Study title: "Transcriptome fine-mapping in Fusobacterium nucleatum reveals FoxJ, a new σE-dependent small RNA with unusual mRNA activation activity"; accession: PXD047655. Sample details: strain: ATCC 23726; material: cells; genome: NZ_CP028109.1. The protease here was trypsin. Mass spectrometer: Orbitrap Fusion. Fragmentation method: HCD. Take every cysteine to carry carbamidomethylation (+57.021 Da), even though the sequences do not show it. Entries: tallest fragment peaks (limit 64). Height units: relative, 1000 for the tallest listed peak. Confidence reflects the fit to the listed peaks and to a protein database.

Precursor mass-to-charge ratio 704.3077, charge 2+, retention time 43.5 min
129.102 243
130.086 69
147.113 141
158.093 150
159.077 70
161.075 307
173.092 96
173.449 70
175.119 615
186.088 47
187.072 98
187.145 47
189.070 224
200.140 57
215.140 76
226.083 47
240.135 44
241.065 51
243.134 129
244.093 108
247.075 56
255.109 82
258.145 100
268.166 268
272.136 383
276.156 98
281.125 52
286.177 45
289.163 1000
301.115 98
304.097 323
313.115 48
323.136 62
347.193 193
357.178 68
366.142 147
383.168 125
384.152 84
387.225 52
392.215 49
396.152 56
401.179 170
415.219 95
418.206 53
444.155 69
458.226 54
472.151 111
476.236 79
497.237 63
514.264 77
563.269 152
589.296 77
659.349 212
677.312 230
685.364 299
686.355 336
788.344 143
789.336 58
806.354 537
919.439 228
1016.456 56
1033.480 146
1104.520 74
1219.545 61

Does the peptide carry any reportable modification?
No.

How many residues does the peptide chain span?
The peptide is 13 residues long.

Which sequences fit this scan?
1) GMDANIENSEAEK: 99%

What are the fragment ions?
y7 at 806.35, b3 at 304.10, a2 at 161.08, y1-H2O at 129.10, y6 at 677.31, y8 at 919.44, b2 at 189.07, y3 at 347.19, y5 at 563.27, y9 at 1033.48, y7-H2O at 788.34, y1 at 147.11, b5-NH3 at 472.15, y2-H2O at 258.15, y2 at 276.16, internal DAN at 301.12, y4 at 476.24, y10 at 1104.52, y1-NH3 at 130.09, internal NIE at 357.18, y11 at 1219.55, y9-NH3 at 1016.46, y4-H2O at 458.23

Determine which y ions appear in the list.
y1, y2, y3, y4, y5, y6, y7, y8, y9, y10 and y11.